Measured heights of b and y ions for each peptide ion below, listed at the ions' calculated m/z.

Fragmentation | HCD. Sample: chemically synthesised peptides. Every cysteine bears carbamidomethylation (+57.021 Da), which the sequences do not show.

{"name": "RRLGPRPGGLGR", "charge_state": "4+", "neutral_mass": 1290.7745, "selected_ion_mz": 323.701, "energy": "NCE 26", "peak_list": {"157.108": [246, "b2++"], "173.116": [122, "y3++"], "175.119": [226, "y1"], "232.140": [938, "y2"], "242.161": [204, "b4++"], "246.161": [475, "b6+++"], "278.664": [551, "y6++"], "345.224": [407, "y3"], "373.228": [360, "b11+++"], "379.232": [1000, "y11+++"], "402.246": [427, "y4"], "405.241": [570, "y8++"], "433.751": [750, "y9++"], "459.267": [528, "y5"], "490.293": [491, "y10++"], "556.320": [519, "y6"]}}

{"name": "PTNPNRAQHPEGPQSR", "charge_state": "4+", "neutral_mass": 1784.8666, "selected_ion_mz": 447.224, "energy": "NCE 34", "peak_list": {"199.108": [317, "b2"], "313.151": [109, "b3"], "385.693": [1000, "y7++"], "487.262": [162, "y4"], "491.915": [154, "y13+++"], "508.755": [134, "b9++"], "524.246": [84, "b5"], "529.929": [192, "y14+++"], "544.284": [990, "y5"], "563.612": [439, "y15+++"], "621.802": [99, "b11++"], "650.313": [89, "b12++"], "673.326": [368, "y6"], "737.369": [483, "y13++"], "770.379": [513, "y7"], "879.443": [239, "b8"]}}

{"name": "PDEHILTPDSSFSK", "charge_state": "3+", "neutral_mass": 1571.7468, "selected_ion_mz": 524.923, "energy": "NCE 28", "peak_list": {"147.113": [212, "y1"], "213.087": [98, "b2"], "234.145": [47, "y2"], "240.098": [48, "b4++"], "296.640": [259, "b5++"], "342.130": [29, "b3"], "353.182": [517, "b6++"], "381.213": [34, "y3"], "384.182": [982, "y7++"], "403.706": [467, "b7++"], "434.706": [236, "y8++"], "468.245": [78, "y4"], "479.188": [523, "b4"], "509.746": [33, "b9++"], "555.277": [213, "y5"], "592.273": [486, "b5"], "616.320": [21, "y11++"], "670.304": [151, "y6"], "670.312": [151, "b12++"], "680.841": [30, "y12++"], "705.357": [185, "b6"], "738.354": [96, "y13++"], "767.357": [1000, "y7"], "806.404": [184, "b7"], "868.405": [369, "y8"], "981.489": [122, "y9"]}}

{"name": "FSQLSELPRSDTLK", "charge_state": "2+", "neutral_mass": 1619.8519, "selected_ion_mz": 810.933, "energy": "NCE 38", "peak_list": {"147.113": [342, "y1"], "235.108": [151, "b2"], "260.197": [94, "y2"], "361.245": [122, "y3"], "363.166": [260, "b3"], "408.732": [9, "y7++"], "465.274": [9, "y8++"], "476.250": [64, "b4"], "563.304": [60, "y5"], "573.301": [33, "b10++"], "573.312": [33, "y10++"], "629.854": [37, "y11++"], "693.883": [14, "y12++"], "719.405": [54, "y6"], "737.399": [44, "y13++"], "805.409": [10, "b7"], "816.457": [668, "y7"], "929.541": [377, "y8"], "1058.584": [304, "y9"], "1145.595": [1000, "b10"], "1145.616": [1000, "y10"], "1258.700": [454, "y11"], "1260.622": [153, "b11"], "1361.670": [36, "b12"], "1386.759": [53, "y12"], "1473.791": [35, "y13"]}}

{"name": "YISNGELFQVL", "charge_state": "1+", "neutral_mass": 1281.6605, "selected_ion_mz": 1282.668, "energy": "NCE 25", "peak_list": {"132.102": [8, "y1"], "277.155": [29, "b2"], "359.229": [62, "y3"], "364.187": [16, "b3"], "478.230": [24, "b4"], "506.297": [59, "y4"], "535.251": [48, "b5"], "619.381": [80, "y5"], "664.294": [413, "b6"], "777.378": [435, "b7"], "805.445": [51, "y7"], "919.488": [62, "y8"], "924.446": [469, "b8"], "1006.520": [208, "y9"], "1052.505": [750, "b9"], "1151.573": [1000, "b10"]}}

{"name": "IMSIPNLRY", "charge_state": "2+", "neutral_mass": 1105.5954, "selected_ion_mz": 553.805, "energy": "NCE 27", "peak_list": {"182.081": [39, "y1"], "245.132": [212, "b2"], "331.685": [61, "y5++"], "332.164": [187, "b3"], "338.182": [10, "y2"], "388.227": [11, "y6++"], "445.248": [14, "b4"], "451.266": [7, "y3"], "463.268": [5, "b8++"], "497.263": [18, "y8++"], "565.309": [20, "y4"], "662.362": [1000, "y5"], "775.446": [86, "y6"], "862.478": [917, "y7"], "993.519": [133, "y8"]}}

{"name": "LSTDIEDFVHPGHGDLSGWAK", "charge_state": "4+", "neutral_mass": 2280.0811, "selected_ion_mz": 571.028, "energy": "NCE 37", "peak_list": {"147.113": [362, "y1"], "201.123": [1000, "b2"], "218.150": [286, "y2"], "404.229": [82, "y3"], "417.198": [65, "b4"], "421.207": [79, "y12+++"], "461.251": [114, "y4"], "485.741": [134, "y9++"], "514.251": [52, "y10++"], "548.283": [215, "y5"], "562.778": [467, "y11++"], "622.304": [190, "y17+++"], "631.307": [259, "y12++"], "661.367": [152, "y6"], "680.841": [60, "y13++"], "754.376": [181, "y14++"], "776.394": [56, "y7"], "811.889": [221, "y15++"], "833.415": [176, "y8"], "867.410": [117, "b16++"], "876.410": [257, "y16++"], "932.952": [61, "y17++"], "970.474": [89, "y9"], "1027.496": [156, "y10"], "1124.548": [814, "y11"]}}

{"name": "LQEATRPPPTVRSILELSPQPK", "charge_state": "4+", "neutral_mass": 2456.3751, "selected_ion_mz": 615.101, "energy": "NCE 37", "peak_list": {"147.113": [204, "y1"], "242.150": [214, "b2"], "244.166": [1000, "y2"], "350.193": [13, "b6++"], "371.193": [24, "b3"], "469.277": [125, "y4"], "556.309": [68, "y5"], "669.393": [44, "y6"], "696.404": [101, "y19+++"], "739.418": [296, "y20+++"], "782.104": [131, "y21+++"], "782.956": [33, "y14++"], "798.436": [18, "y7"], "831.483": [73, "y15++"], "880.009": [62, "y16++"], "895.002": [37, "b16++"], "1043.586": [69, "b19++"]}}